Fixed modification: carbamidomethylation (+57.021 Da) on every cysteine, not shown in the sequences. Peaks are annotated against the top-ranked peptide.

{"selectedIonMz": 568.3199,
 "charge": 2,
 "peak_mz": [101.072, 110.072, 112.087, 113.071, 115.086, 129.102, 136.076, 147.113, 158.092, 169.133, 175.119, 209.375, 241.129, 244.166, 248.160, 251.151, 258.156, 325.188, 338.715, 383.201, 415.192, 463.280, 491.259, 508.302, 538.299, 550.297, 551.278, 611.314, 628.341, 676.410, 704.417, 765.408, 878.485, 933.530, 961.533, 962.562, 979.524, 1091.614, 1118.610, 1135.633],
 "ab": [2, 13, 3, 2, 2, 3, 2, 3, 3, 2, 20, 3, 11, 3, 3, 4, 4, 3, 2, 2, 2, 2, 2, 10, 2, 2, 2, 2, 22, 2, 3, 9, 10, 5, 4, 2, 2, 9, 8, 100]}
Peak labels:
- y1 +R, 175.119
- y5, 628.341
- y6 +H, 765.408
- y6++, 383.201
- y7 +I, 878.485
- b2 +TR, 258.156
- b4 +IH, 508.302
- b6 +PV, 704.417
- b8 +QE, 961.533
- y1-NH3, 158.092
- y3-NH3, 415.192
- y5-NH3, 611.314
- b2-NH3, 241.129
- a8, 933.530
- parent, 1135.633
- int. PVQ, 325.188
- immonium Q, 101.072
- immonium H, 110.072
- immonium R-NH3, 112.087
Best match: TRIHPVQER
Conf.: 0.50
Other possibilities: TRLHPVQER, probability 0.50
Observed mass: 1134.625 Da

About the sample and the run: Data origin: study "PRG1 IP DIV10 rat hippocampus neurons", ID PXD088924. Sample source (organism): Rattus norvegicus. Sample conditions: material: primary hippocampal neurons, immunoprecipitate; time: 10 days in vitro. Proteins were cut into peptides with trypsin. Instrument of acquisition: Q Exactive HF-X. The software merged each recognised isotope cluster into one peak at charge 1.